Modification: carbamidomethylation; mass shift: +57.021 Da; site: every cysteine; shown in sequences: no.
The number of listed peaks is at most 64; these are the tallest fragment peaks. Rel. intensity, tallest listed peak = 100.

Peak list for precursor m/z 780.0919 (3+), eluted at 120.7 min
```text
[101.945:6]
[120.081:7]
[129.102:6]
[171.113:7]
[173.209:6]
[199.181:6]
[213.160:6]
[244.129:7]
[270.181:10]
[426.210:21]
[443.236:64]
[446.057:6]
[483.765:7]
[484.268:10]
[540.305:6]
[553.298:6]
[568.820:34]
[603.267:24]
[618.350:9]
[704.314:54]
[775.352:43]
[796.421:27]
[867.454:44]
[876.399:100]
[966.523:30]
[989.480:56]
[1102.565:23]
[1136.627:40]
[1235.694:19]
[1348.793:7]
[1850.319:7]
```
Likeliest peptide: ATLENDFVVLKKDVDGVFLSK picked at isotope +1, probability 20% / ATLEN[Deamidated]DFVVLKKDVDGVFLSK, probability 5%
Matched peaks (best match):
989.480 b9
1102.565 b10
1235.694 y11
618.350 y11^2
120.081 F immonium
1348.793 y12
129.102 y1-18

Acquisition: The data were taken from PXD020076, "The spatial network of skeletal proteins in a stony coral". The specimen is from Stylophora pistillata. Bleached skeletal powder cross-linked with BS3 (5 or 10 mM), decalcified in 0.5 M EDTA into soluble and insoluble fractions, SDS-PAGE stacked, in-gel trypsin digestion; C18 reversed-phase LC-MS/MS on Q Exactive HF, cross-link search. Sample conditions: material: skeleton (cleaned skeletal powder); treatment: BS3 cross-linking; extract: EDTA-soluble skeletal organic matrix. Peptides were produced with trypsin as the protease. The measurements were made on Q Exactive HF.